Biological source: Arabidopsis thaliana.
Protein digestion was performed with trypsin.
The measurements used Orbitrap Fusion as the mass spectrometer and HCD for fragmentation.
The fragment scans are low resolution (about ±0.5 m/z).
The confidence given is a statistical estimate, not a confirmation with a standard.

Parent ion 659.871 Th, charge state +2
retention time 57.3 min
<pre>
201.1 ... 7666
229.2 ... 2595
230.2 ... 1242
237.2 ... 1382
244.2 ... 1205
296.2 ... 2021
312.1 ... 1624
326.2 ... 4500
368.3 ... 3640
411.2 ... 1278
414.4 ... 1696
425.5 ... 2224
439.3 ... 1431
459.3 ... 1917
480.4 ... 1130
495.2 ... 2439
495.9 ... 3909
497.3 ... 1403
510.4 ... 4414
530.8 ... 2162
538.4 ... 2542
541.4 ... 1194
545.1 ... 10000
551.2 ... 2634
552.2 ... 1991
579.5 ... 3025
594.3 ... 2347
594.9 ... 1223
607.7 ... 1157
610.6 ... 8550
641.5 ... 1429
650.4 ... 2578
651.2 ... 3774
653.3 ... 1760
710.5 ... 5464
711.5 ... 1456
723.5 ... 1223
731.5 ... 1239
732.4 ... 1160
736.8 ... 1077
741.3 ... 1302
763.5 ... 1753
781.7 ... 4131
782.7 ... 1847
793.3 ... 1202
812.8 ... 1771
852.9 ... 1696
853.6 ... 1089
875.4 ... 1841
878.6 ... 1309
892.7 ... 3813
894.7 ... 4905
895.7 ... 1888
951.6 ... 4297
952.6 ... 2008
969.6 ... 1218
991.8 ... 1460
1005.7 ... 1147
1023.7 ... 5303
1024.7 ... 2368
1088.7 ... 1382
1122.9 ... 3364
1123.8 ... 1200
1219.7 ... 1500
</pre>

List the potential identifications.
VPVELAGGVEHVL, 99%

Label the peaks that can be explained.
296.2 [b(3)], 368.3 [y(3)], 425.5 [b(4)], 497.3 [y(4)], 510.4 [a(5)], 538.4 [b(5)], 545.1 [b(11)++], 610.6 [y(12)++], 651.2 [prec-H2O++], 653.3 [y(6)], 710.5 [y(7)], 711.5 [y(7) isotope], 723.5 [b(8)], 763.5 [y(8)-H2O], 781.7 [y(8)], 782.7 [y(8) isotope], 894.7 [y(9)], 895.7 [y(9) isotope], 951.6 [b(10)], 952.6 [b(10) isotope], 1005.7 [y(10)-H2O], 1023.7 [y(10)], 1024.7 [y(10) isotope], 1088.7 [b(11)], 1122.9 [y(11)], 1123.8 [y(11) isotope], 1219.7 [y(12)]

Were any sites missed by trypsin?
No, none.